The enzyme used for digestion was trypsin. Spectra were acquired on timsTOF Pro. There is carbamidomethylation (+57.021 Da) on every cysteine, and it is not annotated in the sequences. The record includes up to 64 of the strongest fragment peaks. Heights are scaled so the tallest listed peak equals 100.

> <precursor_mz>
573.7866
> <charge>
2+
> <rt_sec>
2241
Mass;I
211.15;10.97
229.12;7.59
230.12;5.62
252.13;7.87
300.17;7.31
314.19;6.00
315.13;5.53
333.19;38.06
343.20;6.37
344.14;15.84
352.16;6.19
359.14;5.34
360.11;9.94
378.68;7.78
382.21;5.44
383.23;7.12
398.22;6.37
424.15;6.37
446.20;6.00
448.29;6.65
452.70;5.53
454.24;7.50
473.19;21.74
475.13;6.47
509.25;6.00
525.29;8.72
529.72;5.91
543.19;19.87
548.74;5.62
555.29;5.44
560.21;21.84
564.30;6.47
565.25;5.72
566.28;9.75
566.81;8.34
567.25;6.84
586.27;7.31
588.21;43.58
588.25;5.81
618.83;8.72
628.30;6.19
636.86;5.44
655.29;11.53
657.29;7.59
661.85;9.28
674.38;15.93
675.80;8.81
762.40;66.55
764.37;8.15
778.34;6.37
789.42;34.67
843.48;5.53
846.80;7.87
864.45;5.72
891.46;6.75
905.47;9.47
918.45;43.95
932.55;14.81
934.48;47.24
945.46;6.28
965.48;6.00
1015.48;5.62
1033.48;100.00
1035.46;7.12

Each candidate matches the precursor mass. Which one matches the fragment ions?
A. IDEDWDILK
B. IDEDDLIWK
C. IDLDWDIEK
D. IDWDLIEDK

IDEDDLIWK, labeled B.

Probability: 99%
Fragment annotation: b2 at 229.12, y2 at 333.19, internal DDL at 344.14, b4 at 473.19, internal DEDD at 475.13, b5 at 588.21, y5 at 674.38, y6 at 789.42, y7 at 918.45, y8-H2O at 1015.48, y8 at 1033.48